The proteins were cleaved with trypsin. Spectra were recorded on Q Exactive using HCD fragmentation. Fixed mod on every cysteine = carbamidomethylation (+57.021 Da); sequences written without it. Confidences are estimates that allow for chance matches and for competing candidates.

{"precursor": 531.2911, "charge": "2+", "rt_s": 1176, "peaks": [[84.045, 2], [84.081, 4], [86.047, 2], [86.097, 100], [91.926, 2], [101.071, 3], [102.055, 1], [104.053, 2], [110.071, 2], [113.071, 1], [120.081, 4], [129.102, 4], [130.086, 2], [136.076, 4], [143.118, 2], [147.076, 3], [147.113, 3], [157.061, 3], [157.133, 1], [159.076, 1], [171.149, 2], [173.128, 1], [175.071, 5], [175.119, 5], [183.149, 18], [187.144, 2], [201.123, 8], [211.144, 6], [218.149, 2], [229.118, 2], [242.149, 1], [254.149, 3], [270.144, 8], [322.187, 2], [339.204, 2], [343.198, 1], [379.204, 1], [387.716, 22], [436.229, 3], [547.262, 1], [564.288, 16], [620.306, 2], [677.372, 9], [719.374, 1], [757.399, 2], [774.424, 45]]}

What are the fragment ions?
immonium L/I = 86.10, y6 = 774.42, y6²⁺ = 387.72, IP-CO internal = 183.15, y4 = 564.29, y5 = 677.37, b3-H2O = 270.14, SI internal = 201.12, IP internal = 211.14, y1 = 175.12, b2 = 175.07, immonium F = 120.08, b2-H2O = 157.06, immonium Q = 101.07, y3 = 436.23, a2 = 147.08, immonium Q-NH3 = 84.05, y6-NH3 = 757.40, PIQ internal = 339.20, y2 = 322.19, y4-NH3 = 547.26, SI-CO internal = 173.13, IQ internal = 242.15, y6-NH3²⁺ = 379.20

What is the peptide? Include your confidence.
SSIPIQNFR 0.99

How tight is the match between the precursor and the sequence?
The calculated m/z comes out at 531.2905, for an error of +1.0 ppm.

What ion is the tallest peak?
At m/z 86.097 the ion is immonium L/I, which denotes the immonium ion of leucine or isoleucine.